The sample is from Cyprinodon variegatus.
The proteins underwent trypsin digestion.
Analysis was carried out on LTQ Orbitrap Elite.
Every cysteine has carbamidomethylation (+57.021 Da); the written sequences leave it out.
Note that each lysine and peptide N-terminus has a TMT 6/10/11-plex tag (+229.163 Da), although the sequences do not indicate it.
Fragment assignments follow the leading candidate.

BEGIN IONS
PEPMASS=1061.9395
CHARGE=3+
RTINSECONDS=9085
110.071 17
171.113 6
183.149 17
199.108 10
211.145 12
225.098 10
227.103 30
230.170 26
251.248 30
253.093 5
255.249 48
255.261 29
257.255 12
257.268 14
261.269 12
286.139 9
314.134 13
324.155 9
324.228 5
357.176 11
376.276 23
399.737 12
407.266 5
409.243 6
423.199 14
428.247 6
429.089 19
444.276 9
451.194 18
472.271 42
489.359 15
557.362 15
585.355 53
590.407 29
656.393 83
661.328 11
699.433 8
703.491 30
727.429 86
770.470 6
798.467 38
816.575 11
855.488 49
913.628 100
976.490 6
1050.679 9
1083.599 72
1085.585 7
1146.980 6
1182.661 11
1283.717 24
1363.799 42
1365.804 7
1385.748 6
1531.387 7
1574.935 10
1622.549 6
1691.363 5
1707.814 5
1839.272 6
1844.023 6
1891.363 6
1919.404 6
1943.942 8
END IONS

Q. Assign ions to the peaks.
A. 376.276 (y1) | 489.359 (y2) | 590.407 (y3) | 703.491 (y4) | 816.575 (y5) | 913.628 (y6) | 1050.679 (y7) | 472.271 (b3) | 585.355 (b4) | 656.393 (b5) | 727.429 (b6) | 798.467 (b7) | 855.488 (b8) | 1083.599 (b10) | 1182.661 (b11) | 1283.717 (b12) | 444.276 (a3) | 557.362 (a4) | 699.433 (a6) | 770.470 (a7) | 171.113 (internal GL) | 183.149 (internal PL-CO) | 199.108 (internal TP) | 211.145 (internal PL) | 225.098 (internal DH-CO) | 227.103 (internal PE) | 253.093 (internal DH) | 286.139 (internal GLD) | 314.134 (internal PTD) | 324.155 (internal PEP) | 324.228 (internal PLL) | 357.176 (internal AGLD) | 409.243 (internal PLPT) | 451.194 (internal PTDH) | 661.328 (internal PLPTDH) | 110.071 (imm H) | 230.170 (cleaved tag)

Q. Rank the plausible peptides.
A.
1. GGQIAAAGLDVTTPEPLPTDHPLLTLK - very strong, 99%

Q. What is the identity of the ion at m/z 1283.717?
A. The peak at m/z 1283.717 is the ion b12, which here means the first 12 residues (GGQIAAAGLDVT), charge 1+.

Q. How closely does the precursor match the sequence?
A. Expected m/z 1061.9392; deviation +0.3 ppm.